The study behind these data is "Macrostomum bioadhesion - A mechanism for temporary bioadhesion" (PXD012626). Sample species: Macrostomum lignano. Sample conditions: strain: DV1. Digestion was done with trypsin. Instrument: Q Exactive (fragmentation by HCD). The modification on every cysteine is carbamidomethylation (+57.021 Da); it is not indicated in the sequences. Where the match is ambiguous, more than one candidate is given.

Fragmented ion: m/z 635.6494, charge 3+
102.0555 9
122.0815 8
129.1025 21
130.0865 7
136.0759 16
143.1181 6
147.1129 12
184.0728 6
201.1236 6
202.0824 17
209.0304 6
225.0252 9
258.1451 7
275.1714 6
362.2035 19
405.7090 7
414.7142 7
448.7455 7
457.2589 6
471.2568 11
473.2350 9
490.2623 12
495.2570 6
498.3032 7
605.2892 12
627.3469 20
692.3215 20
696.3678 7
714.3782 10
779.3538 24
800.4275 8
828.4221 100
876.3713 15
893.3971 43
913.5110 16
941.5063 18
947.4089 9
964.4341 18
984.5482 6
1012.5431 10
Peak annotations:
y1: 147.1129
y2: 275.1714
y3: 362.2035
y4: 490.2623
y5: 605.2892
y6: 692.3215
y7: 779.3538
y8: 893.3971
y9: 964.4341
b4: 498.3032
b5: 627.3469
b6: 714.3782
b7: 828.4221
b7^2+: 414.7142
b8: 941.5063
b8^2+: 471.2568
b9: 1012.5431
y1-H2O: 129.1025
y1-NH3: 130.0865
y2-NH3: 258.1451
y4-NH3: 473.2350
y8-NH3: 876.3713
y9-NH3: 947.4089
b6-H2O: 696.3678
b7-H2O^2+: 405.7090
a7: 800.4275
a8: 913.5110
a9: 984.5482
int SN-H2O: 184.0728
int SN: 202.0824
Imm-E: 102.0555
Interpretation: LRDLESNLANSSDQSQK 99%
PTMs: none | Calculated monoisotopic mass: 1903.9235 Da | Explained intensity: 88% | Backbone bonds with an ion: 13 of 16 | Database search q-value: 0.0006 | Observed mass: 1903.926 Da